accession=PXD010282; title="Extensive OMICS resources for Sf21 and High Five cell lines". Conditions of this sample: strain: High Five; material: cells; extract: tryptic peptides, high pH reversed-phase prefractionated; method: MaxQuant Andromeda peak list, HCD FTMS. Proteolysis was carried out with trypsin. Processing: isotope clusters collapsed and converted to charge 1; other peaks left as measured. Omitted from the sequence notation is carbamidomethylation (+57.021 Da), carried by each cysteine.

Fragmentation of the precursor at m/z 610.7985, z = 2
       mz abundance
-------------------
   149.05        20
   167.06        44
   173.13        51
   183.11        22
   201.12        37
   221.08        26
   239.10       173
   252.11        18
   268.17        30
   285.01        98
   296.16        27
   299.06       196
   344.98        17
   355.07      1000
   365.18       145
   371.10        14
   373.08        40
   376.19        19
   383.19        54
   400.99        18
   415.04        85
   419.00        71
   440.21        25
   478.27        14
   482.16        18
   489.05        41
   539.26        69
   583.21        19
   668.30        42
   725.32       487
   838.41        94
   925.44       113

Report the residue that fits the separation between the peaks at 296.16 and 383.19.
Gap: 87.03 | Match: serine (S) | Residue mass: 87.03

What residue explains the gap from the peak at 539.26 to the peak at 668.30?
Taking the difference yields 129.04, in agreement with glutamate (E), residue mass 129.04.

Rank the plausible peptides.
{"[-17.0265]-QAISLGEYNSR": "99%"}

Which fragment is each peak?
- 268.17: a3
- 296.16: b3
- 365.18: b4-H2O
- 376.19: y3
- 383.19: b4
- 478.27: b5-H2O
- 539.26: y4
- 668.30: y5
- 725.32: y6
- 838.41: y7
- 925.44: y8